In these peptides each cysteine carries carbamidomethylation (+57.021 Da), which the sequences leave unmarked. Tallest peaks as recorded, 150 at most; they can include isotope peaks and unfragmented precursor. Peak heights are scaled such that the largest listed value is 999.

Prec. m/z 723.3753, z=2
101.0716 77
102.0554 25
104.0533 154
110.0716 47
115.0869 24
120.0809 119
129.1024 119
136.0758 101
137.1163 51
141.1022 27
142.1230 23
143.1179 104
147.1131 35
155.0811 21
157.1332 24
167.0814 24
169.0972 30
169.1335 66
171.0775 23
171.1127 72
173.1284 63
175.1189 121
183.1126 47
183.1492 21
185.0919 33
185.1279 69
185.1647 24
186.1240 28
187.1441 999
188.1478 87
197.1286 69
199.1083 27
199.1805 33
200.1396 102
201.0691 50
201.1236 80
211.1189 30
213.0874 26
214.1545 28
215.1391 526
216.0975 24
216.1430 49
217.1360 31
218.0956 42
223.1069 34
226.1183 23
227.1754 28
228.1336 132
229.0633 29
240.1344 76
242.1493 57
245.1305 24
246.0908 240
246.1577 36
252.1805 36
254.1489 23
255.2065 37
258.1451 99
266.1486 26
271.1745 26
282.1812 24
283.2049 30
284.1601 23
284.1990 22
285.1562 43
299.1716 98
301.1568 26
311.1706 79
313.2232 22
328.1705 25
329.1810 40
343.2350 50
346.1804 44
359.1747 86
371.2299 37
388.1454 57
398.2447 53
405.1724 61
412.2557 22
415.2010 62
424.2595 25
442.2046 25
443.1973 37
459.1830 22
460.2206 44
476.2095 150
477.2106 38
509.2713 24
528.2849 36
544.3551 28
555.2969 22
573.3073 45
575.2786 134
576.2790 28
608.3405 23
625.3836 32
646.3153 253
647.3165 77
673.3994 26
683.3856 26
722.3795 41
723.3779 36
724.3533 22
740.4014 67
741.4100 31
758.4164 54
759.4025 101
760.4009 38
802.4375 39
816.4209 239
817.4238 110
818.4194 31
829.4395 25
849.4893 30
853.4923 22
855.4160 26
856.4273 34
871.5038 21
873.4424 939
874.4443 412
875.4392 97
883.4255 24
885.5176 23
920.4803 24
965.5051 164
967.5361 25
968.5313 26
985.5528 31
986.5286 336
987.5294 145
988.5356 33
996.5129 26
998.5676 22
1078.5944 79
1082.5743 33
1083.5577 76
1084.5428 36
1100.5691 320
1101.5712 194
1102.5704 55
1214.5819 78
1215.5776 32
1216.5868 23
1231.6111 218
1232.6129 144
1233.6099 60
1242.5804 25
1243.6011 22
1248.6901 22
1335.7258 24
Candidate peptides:
  TLMNLGGLAVARDD (99%)
PTMs: none | Molecular formula: C60H104N18O21S | Theoretical neutral mass: 1444.7344 Da | Bonds covered: 10 of 13 | Protein match: Transgelin-2 (TAGLN2, P37802) | Location: 128-141 | Protein's organism: Homo sapiens | Precursor neutral mass: 1444.736 Da
Explained peaks:
104.0533 immonium M
143.1179 int LG-CO
157.1332 int LA-CO
171.1127 int LG
185.1279 int LA
187.1441 a2
188.1478 a2 isotope
197.1286 b2-H2O
200.1396 int NL-CO
215.1391 b2
216.1430 b2 isotope
217.1360 int LM-CO
218.0956 int MN-CO
228.1336 int NL
242.1493 int GLA
245.1305 int LM
246.0908 int MN
284.1990 int LAV
285.1562 int NLG
299.1716 int GGLA
328.1705 b3-H2O
346.1804 b3
359.1747 int LMN
388.1454 y3-NH3
405.1724 y3
443.1973 b4-NH3
459.1830 y4-NH3
460.2206 b4
476.2095 y4
477.2106 y4 isotope
555.2969 b5-H2O
573.3073 b5
575.2786 y5
576.2790 y5 isotope
646.3153 y6
647.3165 y6 isotope
723.3779 parent++
759.4025 y7
760.4009 y7 isotope
816.4209 y8
817.4238 y8 isotope
873.4424 y9
874.4443 y9 isotope
986.5286 y10
987.5294 y10 isotope
988.5356 y10 2nd isotope
1100.5691 y11
1101.5712 y11 isotope
1102.5704 y11 2nd isotope
1214.5819 y12-NH3
1215.5776 y12-NH3 isotope
1216.5868 y12-NH3 2nd isotope
1231.6111 y12
1232.6129 y12 isotope
1233.6099 y12 2nd isotope

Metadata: Source species: Homo sapiens. Sample conditions: material: breast tumour tissue (FFPE) spiked with super-SILAC mix. Fragmentation was done with HCD.